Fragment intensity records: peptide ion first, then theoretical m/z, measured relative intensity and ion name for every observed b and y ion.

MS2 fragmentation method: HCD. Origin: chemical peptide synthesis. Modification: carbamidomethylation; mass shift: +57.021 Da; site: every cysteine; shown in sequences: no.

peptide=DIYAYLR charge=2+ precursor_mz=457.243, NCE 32
175.119 Th, 10 "y(1)"
229.118 Th, 12 "b(2)"
288.203 Th, 4 "y(2)"
343.187 Th, 1 "y(5)^2"
392.182 Th, 2 "b(3)"
451.266 Th, 19 "y(3)"
463.219 Th, 1 "b(4)"
522.303 Th, 38 "y(4)"
685.367 Th, 100 "y(5)"

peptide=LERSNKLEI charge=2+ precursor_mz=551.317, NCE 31
132.102 Th, 6 "y(1)"
243.134 Th, 100 "b(2)"
261.145 Th, 12 "y(2)"
364.706 Th, 23 "b(6)^2"
399.235 Th, 8 "b(3)"
421.248 Th, 62 "b(7)^2"
430.253 Th, 5 "y(7)^2"
485.769 Th, 79 "b(8)^2"
486.267 Th, 35 "b(4)"
494.775 Th, 47 "y(8)^2"
600.310 Th, 25 "b(5)"
728.405 Th, 89 "b(6)"
841.489 Th, 55 "b(7)"
970.532 Th, 10 "b(8)"
988.542 Th, 12 "y(8)"

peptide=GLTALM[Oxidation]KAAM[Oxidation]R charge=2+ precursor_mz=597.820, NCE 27
171.113 Th, 17 "b(2)"
175.119 Th, 19 "y(1)"
272.160 Th, 28 "b(3)"
322.154 Th, 7 "y(2)"
343.198 Th, 30 "b(4)"
370.183 Th, 8 "y(6)^2"
393.191 Th, 24 "y(3)"
426.725 Th, 24 "y(7)^2"
456.282 Th, 24 "b(5)"
462.244 Th, 42 "y(8)^2"
464.229 Th, 42 "y(4)"
512.768 Th, 100 "y(9)^2"
569.310 Th, 8 "y(10)^2"
592.324 Th, 45 "y(5)"
603.317 Th, 11 "b(6)"
731.412 Th, 7 "b(7)"
739.359 Th, 45 "y(6)"
802.449 Th, 11 "b(8)"
852.443 Th, 34 "y(7)"
873.486 Th, 7 "b(9)"
923.480 Th, 19 "y(8)"
1020.522 Th, 8 "b(10)"
1024.528 Th, 15 "y(9)"